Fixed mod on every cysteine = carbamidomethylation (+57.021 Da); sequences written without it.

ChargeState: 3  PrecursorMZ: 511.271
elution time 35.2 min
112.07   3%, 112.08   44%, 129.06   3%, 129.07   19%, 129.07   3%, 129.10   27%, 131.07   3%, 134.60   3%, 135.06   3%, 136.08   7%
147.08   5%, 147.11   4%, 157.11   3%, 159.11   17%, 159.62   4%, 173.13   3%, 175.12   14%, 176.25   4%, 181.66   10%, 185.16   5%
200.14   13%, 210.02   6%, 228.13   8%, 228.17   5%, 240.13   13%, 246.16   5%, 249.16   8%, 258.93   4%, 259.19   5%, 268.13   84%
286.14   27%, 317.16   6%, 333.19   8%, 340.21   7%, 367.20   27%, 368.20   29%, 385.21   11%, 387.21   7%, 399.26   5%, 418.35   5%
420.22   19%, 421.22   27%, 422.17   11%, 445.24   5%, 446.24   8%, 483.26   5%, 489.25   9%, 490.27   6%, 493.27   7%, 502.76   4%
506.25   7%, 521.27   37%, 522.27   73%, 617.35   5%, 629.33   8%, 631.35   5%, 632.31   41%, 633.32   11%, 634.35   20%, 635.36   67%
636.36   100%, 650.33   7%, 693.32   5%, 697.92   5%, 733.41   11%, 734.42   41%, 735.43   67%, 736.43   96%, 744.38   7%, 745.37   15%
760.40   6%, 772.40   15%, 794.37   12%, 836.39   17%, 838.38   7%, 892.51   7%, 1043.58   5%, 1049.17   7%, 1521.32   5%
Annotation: y1 +K at 147.11; y3 +CD at 422.17; y4(2+) +I at 268.13; y5 +P at 632.31; y6 +K at 760.40; y9(2+) +PSV at 522.27; b4 at 489.25; b7 +PSV at 772.40; y1-H2O at 129.10; b9-H2O(2+) at 490.27
Assignment: M(ox)KVNPSVKPICDK
Certainty: confident
Elemental formula: C65H114N18O20S2
Calculated mass: 1530.7898 Da
Cleavages seen: 6 of 12
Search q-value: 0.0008
Source protein: Large ribosomal subunit protein bL36 (rpmJ, P9WH89)
Protein positions: 1-13
Protein's organism: Mycobacterium tuberculosis
Measured neutral mass: 1530.791 Da

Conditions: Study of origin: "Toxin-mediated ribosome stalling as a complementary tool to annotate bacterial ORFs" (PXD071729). The biological source of the sample is Mycobacterium tuberculosis H37Rv. Peptides were generated by digestion with trypsin. Acquisition instrument: Orbitrap Eclipse.